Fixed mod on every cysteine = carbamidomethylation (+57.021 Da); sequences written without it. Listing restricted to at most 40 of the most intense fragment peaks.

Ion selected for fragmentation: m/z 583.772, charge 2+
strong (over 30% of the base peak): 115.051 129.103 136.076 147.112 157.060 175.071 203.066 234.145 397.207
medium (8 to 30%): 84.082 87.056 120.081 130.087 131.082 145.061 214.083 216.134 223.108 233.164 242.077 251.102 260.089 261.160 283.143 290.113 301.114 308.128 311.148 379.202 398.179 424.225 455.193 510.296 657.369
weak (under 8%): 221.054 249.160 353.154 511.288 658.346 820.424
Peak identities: 147.112 y1; 234.145 y2; 397.207 y3; 510.296 y4; 657.369 y5; 820.424 y6; 203.066 b2; 260.089 b3; 129.103 y1-H2O; 130.087 y1-NH3; 216.134 y2-H2O; 379.202 y3-H2O; 242.077 b3-H2O; 175.071 a2; 145.061 int GS; 223.108 int SY-CO; 233.164 int FI-CO; 251.102 int SY; 261.160 int FI; 424.225 int YFI; 455.193 int GSYF; 84.082 imm. K-NH3; 120.081 imm. F; 136.076 imm. Y
Peptide call: SDGSYFIYSK (0.99)
Modifications: none | Bond coverage: 8 of 9 | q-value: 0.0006 | Precursor neutral mass: 1165.529 Da | Peptide ends: one end was not made by the enzyme

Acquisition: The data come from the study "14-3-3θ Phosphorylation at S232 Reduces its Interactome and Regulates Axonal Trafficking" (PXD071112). The sample was prepared from Mus musculus. Conditions of this sample: material: cerebral cortex; genotype: Cre control; sex: female; time: 3 months of age; extract: anti-14-3-3θ immunoprecipitation. For digestion, trypsin was used. Acquisition: HCD on LTQ Orbitrap Velos.